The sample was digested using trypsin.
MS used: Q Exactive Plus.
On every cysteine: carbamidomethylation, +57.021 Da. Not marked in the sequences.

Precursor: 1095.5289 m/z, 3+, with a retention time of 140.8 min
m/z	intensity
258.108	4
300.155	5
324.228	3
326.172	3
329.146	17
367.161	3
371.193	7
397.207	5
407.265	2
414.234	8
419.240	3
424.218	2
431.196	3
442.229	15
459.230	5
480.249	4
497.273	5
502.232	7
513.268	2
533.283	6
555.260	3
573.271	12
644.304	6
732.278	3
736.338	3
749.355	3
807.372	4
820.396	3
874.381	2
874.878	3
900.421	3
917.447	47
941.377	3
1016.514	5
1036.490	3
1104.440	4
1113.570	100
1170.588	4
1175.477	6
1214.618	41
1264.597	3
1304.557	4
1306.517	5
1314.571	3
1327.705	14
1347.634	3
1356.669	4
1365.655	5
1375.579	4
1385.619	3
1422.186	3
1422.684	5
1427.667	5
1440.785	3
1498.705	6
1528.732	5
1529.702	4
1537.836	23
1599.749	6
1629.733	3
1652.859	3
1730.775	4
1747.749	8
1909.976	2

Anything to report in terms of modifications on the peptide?
No reportable modification.

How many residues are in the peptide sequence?
30 residues in total.

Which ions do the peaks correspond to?
y3	419.240
y4	533.283
y6	749.355
y7	820.396
y8	917.447
y8²⁺	459.230
y9	1016.514
y10	1113.570
y11	1214.618
y12	1327.705
y13	1440.785
y14	1537.836
y15	1652.859
y24²⁺	1356.669
y25²⁺	1422.186
b4	329.146
b5	442.229
b6	573.271
b7	644.304
b8	807.372
b13	1375.579
b16	1747.749
b16²⁺	874.381
y8-NH3	900.421
b5-H2O	424.218
b6-H2O	555.260
a5	414.234
int(AAD)	258.108
int(ADL)	300.155
int(PLL)	324.228
int(DPL)	326.172
int(AADL)	371.193
int(ADLM)	431.196
b16²⁺ isotope	874.878
y25²⁺ isotope	1422.684

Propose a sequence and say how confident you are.
#1 AAADLMAYCEAHAKEDPLLTPVPASENPFR (confidence 98%)

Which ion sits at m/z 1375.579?
You are looking at b13 at m/z 1375.579, which corresponds to the first 13 residues (AAADLMAYCEAHA), charge 1+.